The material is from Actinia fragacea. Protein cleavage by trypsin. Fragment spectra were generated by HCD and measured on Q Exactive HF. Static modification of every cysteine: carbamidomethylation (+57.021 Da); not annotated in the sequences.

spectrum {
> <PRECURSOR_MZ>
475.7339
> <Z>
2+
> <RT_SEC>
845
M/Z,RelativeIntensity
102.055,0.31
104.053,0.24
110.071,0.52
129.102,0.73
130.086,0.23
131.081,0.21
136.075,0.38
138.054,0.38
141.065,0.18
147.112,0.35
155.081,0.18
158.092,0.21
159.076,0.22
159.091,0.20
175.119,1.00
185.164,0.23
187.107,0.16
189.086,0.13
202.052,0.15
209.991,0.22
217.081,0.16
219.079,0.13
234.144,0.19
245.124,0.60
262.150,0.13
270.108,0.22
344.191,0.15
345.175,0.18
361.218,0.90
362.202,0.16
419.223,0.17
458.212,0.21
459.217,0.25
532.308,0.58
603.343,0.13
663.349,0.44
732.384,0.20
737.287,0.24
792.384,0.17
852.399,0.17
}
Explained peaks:
* 102.055 = imm E
* 104.053 = imm M
* 129.102 = y1-H2O
* 130.086 = y1-NH3
* 147.112 = y1
* 155.081 = b2-CH4SO
* 219.079 = b2
* 344.191 = y3-H2O
* 345.175 = y3-NH3
* 362.202 = y3
* 419.223 = y4
* 532.308 = y5
* 603.343 = y6
* 732.384 = y7
ID: AM[Oxidation]EALGNTK
P(correct): 99%
Modifications: oxidation on M2; Precursor mass error: -0.7 ppm; Share of listed intensity explained: 32%; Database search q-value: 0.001; Order taken from the database: A1-M2, N7-T8